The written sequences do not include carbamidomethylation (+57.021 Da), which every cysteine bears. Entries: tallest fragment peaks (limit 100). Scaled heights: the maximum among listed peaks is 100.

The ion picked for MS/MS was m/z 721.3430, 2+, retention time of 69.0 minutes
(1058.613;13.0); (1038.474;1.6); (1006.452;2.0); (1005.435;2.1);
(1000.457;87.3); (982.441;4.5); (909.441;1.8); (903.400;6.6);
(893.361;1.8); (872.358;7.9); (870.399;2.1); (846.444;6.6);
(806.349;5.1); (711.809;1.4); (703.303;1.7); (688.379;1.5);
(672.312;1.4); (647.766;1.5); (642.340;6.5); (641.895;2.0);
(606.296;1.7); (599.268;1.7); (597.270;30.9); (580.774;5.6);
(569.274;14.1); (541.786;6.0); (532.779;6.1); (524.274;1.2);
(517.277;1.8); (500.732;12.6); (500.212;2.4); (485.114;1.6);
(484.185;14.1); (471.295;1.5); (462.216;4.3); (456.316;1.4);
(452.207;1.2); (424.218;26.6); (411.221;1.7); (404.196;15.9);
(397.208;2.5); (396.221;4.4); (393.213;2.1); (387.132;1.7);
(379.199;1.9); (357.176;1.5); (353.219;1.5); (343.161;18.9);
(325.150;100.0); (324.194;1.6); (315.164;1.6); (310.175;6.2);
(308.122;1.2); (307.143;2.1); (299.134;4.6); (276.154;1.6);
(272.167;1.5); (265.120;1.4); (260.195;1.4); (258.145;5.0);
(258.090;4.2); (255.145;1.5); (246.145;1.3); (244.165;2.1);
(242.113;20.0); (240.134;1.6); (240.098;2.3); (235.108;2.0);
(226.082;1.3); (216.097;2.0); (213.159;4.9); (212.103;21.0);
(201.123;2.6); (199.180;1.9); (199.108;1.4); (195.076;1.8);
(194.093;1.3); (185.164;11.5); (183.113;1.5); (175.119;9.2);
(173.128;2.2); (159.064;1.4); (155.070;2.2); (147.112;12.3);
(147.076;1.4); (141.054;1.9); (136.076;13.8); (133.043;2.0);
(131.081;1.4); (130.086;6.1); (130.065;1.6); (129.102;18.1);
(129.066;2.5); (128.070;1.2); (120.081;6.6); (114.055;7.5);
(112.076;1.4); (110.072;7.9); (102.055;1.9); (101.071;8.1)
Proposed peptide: (ac)-AQTVPPCELPCK
Certainty: near certain
PTMs: acetylation on the N-terminus; Chemical formula: C61H100N16O20S2; Calculated monoisotopic mass: 1440.6741 Da; Mass error: -1.9 ppm; Share of listed intensity explained: 63%; From protein: Tektin-4 (TEKT4, Q8WW24); Residues: 2-13; Taxon: Homo sapiens
Peak annotations:
b3-H2O	325.150
y8	1000.457
internal-PPCEL	597.270
b4-H2O	424.218
b2	242.113
b3	343.161
y1-H2O	129.102
y3	404.196
internal-PPCE	484.185
y8++	500.732
y1	147.112
Imm-Q	101.071
b1	114.055
y7	903.400
y1-NH3	130.086
y6	806.349
y8-H2O	982.441
internal-PC	258.090
internal-TV	201.123
internal-PCEL	500.212
internal-TV-CO	173.128
y2	307.143
Imm-C(cam)	133.043
Imm-E	102.055
y4	517.277
internal-PCE	387.132
a3	315.164
internal-TV-H2O	183.113
y7++	452.207

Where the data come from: The sample was sourced from Homo sapiens. Digest: trypsin. Fragmentation mode: HCD.